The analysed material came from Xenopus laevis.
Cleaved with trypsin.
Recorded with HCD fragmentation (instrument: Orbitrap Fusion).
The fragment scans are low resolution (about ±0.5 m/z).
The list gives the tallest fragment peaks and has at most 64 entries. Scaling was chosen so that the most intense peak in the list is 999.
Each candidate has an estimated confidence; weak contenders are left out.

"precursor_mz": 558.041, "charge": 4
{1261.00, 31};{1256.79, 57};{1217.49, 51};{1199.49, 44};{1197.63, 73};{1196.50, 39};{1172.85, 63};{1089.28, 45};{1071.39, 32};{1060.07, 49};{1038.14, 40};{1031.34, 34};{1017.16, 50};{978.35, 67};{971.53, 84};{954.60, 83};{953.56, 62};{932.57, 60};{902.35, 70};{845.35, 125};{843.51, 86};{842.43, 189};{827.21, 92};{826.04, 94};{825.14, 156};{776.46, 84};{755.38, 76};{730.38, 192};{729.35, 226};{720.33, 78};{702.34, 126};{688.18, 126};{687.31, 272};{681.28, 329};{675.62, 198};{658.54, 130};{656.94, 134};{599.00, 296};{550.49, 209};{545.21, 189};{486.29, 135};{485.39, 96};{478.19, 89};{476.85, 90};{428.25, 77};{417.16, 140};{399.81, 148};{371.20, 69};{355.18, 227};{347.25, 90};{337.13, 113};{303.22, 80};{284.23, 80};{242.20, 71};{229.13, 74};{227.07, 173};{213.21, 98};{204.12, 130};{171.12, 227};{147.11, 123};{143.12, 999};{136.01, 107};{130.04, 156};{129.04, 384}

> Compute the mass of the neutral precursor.
A neutral mass of 2228.135 Da follows from (m/z − 1.00728) × 4.

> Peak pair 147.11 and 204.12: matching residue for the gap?
Measured gap 57.01 versus residue mass 57.02: a match to glycine (G).

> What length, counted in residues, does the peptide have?
It has 20 residues.

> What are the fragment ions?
{"y1-H2O": 129.04, "a2": 143.12, "y1": 147.11, "b2": 171.12, "y2": 204.12, "y3": 303.22, "y11^3+": 399.81, "y4": 417.16, "y5": 545.21, "y10^2+": 550.49, "y11^2+": 599.00, "y6": 658.54, "y18-H2O^3+": 681.28, "y18^3+": 687.31, "y7": 729.35, "y8": 842.43, "y8 isotope": 843.51, "b8": 932.57, "y9-NH3": 953.56, "y11": 1196.50}

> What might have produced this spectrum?
AVEEEDKMTPEQLAIKNVGK (0.99)

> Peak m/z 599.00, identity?
m/z 599.00 is due to y11^2+, that is, the last 11 residues (PEQLAIKNVGK), charge 2+.

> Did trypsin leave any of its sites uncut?
2, C-terminal to K7 and K16.

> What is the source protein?
26S proteasome non-ATPase regulatory subunit 14 (XELAEV_18044622mg, A0A974BUX2), residues 258 to 277; it is shared, with other genes numbering 1.